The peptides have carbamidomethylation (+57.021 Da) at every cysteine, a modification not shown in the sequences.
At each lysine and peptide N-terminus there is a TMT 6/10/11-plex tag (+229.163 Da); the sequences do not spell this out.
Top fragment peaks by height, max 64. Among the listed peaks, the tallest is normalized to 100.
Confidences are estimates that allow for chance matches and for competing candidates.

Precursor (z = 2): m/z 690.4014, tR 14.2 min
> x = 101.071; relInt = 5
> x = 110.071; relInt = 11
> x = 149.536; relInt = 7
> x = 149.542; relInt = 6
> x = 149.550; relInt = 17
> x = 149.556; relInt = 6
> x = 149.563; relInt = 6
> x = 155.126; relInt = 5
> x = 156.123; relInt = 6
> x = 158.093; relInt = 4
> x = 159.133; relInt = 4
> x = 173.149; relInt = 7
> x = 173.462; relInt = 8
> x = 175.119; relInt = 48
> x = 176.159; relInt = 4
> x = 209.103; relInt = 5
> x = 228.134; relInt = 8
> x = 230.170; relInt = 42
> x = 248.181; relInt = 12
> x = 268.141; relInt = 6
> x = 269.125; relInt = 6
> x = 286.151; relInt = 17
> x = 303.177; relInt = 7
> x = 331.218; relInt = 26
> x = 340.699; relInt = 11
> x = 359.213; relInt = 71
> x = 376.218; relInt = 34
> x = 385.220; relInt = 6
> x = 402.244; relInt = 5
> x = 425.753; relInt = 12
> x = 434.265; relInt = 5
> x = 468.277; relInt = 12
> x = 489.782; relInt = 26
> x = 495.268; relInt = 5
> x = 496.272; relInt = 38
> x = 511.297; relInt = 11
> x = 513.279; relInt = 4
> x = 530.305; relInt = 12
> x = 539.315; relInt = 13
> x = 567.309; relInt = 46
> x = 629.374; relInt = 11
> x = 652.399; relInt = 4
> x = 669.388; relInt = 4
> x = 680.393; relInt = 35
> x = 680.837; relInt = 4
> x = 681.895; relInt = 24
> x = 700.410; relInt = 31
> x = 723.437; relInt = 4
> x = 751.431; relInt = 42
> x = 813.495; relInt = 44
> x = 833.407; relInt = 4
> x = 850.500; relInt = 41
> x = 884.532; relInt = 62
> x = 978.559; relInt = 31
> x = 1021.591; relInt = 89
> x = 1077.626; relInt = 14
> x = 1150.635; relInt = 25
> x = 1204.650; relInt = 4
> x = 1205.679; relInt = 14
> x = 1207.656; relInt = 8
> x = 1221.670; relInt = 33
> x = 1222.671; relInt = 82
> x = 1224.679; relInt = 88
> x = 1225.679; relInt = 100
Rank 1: EHALAVQVQR
Conf.: confident
Modified residues: only the fixed ones
Elemental formula: C57[13C]4H103N18[15N]O17
Theoretical neutral mass: 1378.7884 Da
Error: -0.1 ppm
Cleavages seen: 9 of 9
Protein match: Cilia- and flagella-associated protein 45 (CFAP45, Q9UL16)
Location: 432-441
Residues whose order the peaks leave open: none
Fragment assignments:
| m/z | ion |
|---|---|
| 101.071 | imm Q |
| 110.071 | imm H |
| 158.093 | y1-NH3+ |
| 175.119 | y1+ |
| 209.103 | int(HA) |
| 228.134 | int(VQ) |
| 230.170 | whole tag |
| 286.151 | y2-NH3+ |
| 303.177 | y2+ |
| 331.218 | a1+ |
| 359.213 | b1+ |
| 376.218 | b5++ |
| 385.220 | y3-NH3+ |
| 402.244 | y3+ |
| 425.753 | b6++ |
| 468.277 | a2+ |
| 489.782 | b7++ |
| 496.272 | b2+ |
| 511.297 | y9++ |
| 513.279 | y4-NH3+ |
| 530.305 | y4+ |
| 539.315 | b8++ |
| 567.309 | b3+ |
| 629.374 | y5+ |
| 652.399 | a4+ |
| 680.393 | b4+ |
| 681.895 | parent-NH3++ |
| 700.410 | y6+ |
| 723.437 | a5+ |
| 751.431 | b5+ |
| 813.495 | y7+ |
| 850.500 | b6+ |
| 884.532 | y8+ |
| 978.559 | b7+ |
| 1021.591 | y9+ |
| 1077.626 | b8+ |
| 1205.679 | b9+ |

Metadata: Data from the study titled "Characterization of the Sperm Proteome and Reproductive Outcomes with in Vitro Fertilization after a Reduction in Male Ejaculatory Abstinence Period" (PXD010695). The sample under study is from Homo sapiens. Recorded for this sample: material: sperm from semen; clinical group: normal. Digestion: trypsin. The measurements used Orbitrap Fusion as the mass spectrometer and HCD for fragmentation.